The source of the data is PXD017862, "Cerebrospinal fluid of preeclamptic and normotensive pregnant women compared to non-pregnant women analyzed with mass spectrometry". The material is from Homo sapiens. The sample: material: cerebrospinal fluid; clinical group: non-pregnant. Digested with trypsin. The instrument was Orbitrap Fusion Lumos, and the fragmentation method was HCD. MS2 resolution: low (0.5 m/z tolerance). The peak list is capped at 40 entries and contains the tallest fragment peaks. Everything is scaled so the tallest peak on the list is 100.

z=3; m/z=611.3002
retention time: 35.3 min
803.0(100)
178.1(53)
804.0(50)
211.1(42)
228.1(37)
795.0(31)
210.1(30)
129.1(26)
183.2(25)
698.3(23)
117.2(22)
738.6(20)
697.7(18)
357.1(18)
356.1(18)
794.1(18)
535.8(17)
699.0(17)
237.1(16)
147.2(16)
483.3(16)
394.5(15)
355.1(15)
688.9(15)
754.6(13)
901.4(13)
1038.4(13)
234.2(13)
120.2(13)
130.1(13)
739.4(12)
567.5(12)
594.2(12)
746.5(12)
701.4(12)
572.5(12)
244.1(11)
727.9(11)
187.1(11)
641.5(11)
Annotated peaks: 120.2 [imm. F], 129.1 [y1-H2O], 147.2 [y1], 183.2 [y3++], 210.1 [b2-H2O], 228.1 [b2], 234.2 [y2], 535.8 [y14+++], 641.5 [y11++], 688.9 [y12-H2O++], 698.3 [y12++], 754.6 [y13++], 803.0 [y14++], 901.4 [y8], 1038.4 [y9]
Best match: VQPILNEHTFC(cam)AGMSK - 99%
Precursor error: +1.7 ppm | Bonds covered: 9 of 15 | Protein: Haptoglobin (HP, P00738) | Organism: Homo sapiens | Measured neutral mass: 1830.879 Da | Cleavage: one end was not made by the enzyme | Order not fixed by the main ion series: V1-Q2, N6-E7, T9-G13